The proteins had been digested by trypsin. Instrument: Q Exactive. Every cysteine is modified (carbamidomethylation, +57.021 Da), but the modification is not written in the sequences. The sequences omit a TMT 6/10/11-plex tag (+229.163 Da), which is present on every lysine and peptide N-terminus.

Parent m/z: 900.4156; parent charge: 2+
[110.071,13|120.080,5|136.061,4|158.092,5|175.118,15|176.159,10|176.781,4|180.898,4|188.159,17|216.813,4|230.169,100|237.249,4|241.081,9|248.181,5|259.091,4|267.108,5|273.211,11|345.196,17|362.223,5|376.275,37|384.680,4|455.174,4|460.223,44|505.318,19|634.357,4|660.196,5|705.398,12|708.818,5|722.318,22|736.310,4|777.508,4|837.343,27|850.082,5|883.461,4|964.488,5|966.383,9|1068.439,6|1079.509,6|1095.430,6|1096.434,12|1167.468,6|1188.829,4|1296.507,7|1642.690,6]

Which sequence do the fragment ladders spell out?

The precursor is at m/z 900.4156, its charge is 2+, and its neutral mass is 1798.817 Da.

y series, read from the C-terminus, beginning at water plus a proton (19.018):
y1 376.275: +357.257 = K(+229.16)
y2 505.318: +129.043 = E
y3 634.357: +129.039 = E
y4 705.398: +71.041 = A
End of the y ladder to MH+: 1094.43 = a stretch that the mass alone does not identify

Reading from the N-terminal end, the b series starts at a proton (1.007):
b1 345.196: +344.189 = D with the terminal +229.16
b2 460.223: +115.027 = D
b4 722.318: +262.095 = possibly D + F, or M + M
b5 837.343: +115.025 = D
b6 966.383: +129.040 = E
b7 1095.430: +129.047 = E

Reading, N- to C-terminus: DD[262.095 Da]DEEAEEK (unresolved stretches are given as masses).

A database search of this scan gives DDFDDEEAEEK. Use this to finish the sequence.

Gap 262.095 -> FD (262.095)
Calculated mass 1798.815 Da; observed 1798.817 Da.

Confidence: 0.99
Labelled peaks: 376.275 is y1, 505.318 is y2, 634.357 is y3, 705.398 is y4, 345.196 is b1, 460.223 is b2, 722.318 is b4, 837.343 is b5, 966.383 is b6, 1095.430 is b7, 120.080 is imm F, 230.169 is whole tag